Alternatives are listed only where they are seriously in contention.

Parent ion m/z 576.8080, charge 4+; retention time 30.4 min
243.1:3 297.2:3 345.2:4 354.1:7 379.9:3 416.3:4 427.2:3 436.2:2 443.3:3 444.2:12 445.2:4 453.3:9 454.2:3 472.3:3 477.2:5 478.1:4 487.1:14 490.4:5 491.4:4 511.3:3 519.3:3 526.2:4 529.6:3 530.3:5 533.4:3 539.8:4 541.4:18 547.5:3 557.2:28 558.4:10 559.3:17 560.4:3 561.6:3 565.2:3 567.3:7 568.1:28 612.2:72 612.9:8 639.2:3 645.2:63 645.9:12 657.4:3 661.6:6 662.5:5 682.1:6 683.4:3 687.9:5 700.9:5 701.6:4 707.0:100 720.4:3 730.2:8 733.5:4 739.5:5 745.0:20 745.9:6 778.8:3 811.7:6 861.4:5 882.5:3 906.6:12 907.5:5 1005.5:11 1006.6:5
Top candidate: ADGQVLVYHDIIGHGVERTPK (prob. 99%)
Modified residues: none; Formula: C102H162N30O31; Calculated monoisotopic mass: 2303.2022 Da; Precursor mass error: +0.3 ppm; Cleavages seen: 10 of 20; Protein match: 3-methyl-2-oxobutanoate hydroxymethyltransferase (panB, P52996); Location: 208-228; Taxon: Bacillus subtilis; Order taken from the database: G3-Q4, L6-V7, D10-I11, I12-V16, E17-R18, T19-K21
Ions assigned: 345.2 = y3 | 354.1 = b4-H2O | 453.3 = b5-H2O | 487.1 = y13+++ | 547.5 = y10++ | 559.3 = b16+++ | 567.3 = b6-NH3 | 612.2 = y16+++ | 645.2 = y17+++ | 661.6 = y12++ | 683.4 = b7 | 707.0 = y19+++ | 745.0 = y20+++ | 906.6 = y8-NH3 | 907.5 = y8-NH3 isotope

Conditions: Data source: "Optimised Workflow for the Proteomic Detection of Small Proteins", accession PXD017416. Biological source: Bacillus subtilis subsp. subtilis str. 168. Conditions of this sample: strain: 168 trp+; material: cells (intracellular proteins); extract: Lys-C digest; method: LTQ Orbitrap Elite, CID. Peptides were fragmented with CID. Fragments were measured at unit resolution, so match them within 0.5 m/z.